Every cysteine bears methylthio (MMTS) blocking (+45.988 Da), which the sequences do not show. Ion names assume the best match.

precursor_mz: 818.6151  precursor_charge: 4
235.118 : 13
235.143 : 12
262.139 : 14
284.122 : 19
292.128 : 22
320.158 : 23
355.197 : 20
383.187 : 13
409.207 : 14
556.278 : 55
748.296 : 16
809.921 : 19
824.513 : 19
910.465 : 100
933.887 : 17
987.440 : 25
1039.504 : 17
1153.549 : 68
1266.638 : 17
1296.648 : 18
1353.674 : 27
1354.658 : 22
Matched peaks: 262.139 [y2] | 409.207 [y3] | 556.278 [y4] | 910.465 [y7] | 1039.504 [y8] | 1153.549 [y9] | 1266.638 [y10] | 1353.674 [y11] | 320.158 [b3] | 292.128 [internal YQ] | 355.197 [internal PEK]
Call: GYVTDMQHYQEM(+15.99)YQQSINEPEKFFDK [45%]; alternatively GYVTDM(+15.99)QHYQEMYQQSINEPEKFFDK [45%]
Source protein: Acetyl-coenzyme A synthetase 2 (ACS2, P52910); Position in protein: 32-57; Measured neutral mass: 3270.431 Da

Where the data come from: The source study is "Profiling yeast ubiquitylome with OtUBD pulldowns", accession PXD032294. The biological source of the sample is Saccharomyces cerevisiae. Digest: trypsin. Instrument = Q Exactive.